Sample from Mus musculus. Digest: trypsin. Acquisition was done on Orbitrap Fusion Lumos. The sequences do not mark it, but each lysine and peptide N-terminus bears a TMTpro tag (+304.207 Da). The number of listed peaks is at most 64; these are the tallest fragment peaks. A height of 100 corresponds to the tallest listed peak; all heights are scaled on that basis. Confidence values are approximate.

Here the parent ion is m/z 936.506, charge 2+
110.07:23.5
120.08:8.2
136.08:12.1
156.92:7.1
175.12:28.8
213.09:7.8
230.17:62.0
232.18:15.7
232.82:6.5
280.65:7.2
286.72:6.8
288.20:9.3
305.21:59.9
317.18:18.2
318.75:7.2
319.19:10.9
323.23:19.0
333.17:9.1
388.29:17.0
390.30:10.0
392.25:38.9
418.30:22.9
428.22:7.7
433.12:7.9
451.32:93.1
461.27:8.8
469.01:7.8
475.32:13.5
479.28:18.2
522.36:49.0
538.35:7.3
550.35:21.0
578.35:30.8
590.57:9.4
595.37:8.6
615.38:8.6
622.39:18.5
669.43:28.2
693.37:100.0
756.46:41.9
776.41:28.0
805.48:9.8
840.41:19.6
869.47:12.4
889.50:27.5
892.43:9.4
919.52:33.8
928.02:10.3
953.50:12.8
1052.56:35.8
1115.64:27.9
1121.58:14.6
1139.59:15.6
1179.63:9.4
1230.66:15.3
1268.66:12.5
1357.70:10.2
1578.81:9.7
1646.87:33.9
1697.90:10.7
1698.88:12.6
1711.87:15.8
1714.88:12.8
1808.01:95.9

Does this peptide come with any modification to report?
Yes. To be listed: oxidation on M5.

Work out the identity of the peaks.
  451.32 y1 +K
  522.36 y2 +A
  669.43 y3 +F
  756.46 y4 +S
  919.52 y5 +Y
  1179.63 y7 +M(+15.99)L
  392.25 b1 +S
  479.28 b2 +S
  578.35 b3 +V
  693.37 b4 +D
  840.41 b5 +M(+15.99)
  953.50 b6 +L
  1115.64 y7-CH4SO
  1230.66 y8-CH4SO
  461.27 b2-H2O
  776.41 b5-CH4SO
  889.50 b6-CH4SO
  1052.56 b7-CH4SO
  1139.59 b8-CH4SO
  1357.70 b10-CH4SO
  550.35 a3
  120.08 immonium F
  136.08 immonium Y
  305.21 whole tag

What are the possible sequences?
SSVDM(+15.99)LYSFAK
Est. probability: 99%
Competing matches: none

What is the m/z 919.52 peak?
The peak at m/z 919.52 comes from y5, that is, the last 5 residues (YSFAK), charge 1+.